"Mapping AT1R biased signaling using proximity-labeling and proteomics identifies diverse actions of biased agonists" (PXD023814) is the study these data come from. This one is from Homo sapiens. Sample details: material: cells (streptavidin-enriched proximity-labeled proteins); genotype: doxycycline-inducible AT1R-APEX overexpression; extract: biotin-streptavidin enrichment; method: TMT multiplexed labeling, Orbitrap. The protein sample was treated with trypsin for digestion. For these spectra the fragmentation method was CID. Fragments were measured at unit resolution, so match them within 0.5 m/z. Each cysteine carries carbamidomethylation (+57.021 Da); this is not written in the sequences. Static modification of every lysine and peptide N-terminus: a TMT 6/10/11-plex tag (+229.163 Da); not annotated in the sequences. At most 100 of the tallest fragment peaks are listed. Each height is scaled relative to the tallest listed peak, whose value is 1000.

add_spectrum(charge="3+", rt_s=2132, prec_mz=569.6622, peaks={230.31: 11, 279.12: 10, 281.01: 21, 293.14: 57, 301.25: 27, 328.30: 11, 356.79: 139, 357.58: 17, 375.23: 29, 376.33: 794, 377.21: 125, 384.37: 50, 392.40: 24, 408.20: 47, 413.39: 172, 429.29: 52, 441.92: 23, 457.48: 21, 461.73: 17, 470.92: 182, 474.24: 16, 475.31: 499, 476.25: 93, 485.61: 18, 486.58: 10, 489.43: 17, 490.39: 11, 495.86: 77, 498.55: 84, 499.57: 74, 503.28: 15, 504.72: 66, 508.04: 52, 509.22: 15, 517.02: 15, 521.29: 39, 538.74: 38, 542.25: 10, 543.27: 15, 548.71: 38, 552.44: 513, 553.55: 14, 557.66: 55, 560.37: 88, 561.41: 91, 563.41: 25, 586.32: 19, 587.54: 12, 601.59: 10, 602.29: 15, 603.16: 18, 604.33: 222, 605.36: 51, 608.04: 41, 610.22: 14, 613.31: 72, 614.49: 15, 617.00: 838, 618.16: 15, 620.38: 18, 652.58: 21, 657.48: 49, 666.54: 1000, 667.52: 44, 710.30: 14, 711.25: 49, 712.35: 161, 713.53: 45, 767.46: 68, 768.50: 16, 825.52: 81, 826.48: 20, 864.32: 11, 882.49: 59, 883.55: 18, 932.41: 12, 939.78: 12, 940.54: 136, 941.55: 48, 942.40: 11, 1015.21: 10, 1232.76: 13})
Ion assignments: {"301.25": "b1", "356.79": "b6^2", "376.33": "y1", "377.21": "y1 M+1", "384.37": "y4^2", "413.39": "b7^2", "441.92": "y5^2", "470.92": "b8^2", "475.31": "y2", "476.25": "y2 M+1", "498.55": "y6^2", "552.44": "b9^2", "604.33": "y3", "605.36": "y3 M+1", "613.31": "b5", "614.49": "b5 M+1", "617.00": "b10^2", "657.48": "b11-18^2", "666.54": "b11^2", "712.35": "b6", "713.53": "b6 M+1", "767.46": "y4", "768.50": "y4 M+1", "825.52": "b7", "826.48": "b7 M+1", "882.49": "y5", "883.55": "y5 M+1", "940.54": "b8", "941.55": "b8 M+1"}
Candidate: APSGAVLDYEVK
Probability: 99%
Formula: C72[13C]8H129N15[15N]2O23
Calculated mass: 1705.9656 Da
Explained intensity: 79%
Bond coverage: 8 of 11
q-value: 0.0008
From protein: Ephrin type-B receptor 4 (EPHB4, P54760)
Measured neutral mass: 1705.965 Da
Order taken from the database: P2-A5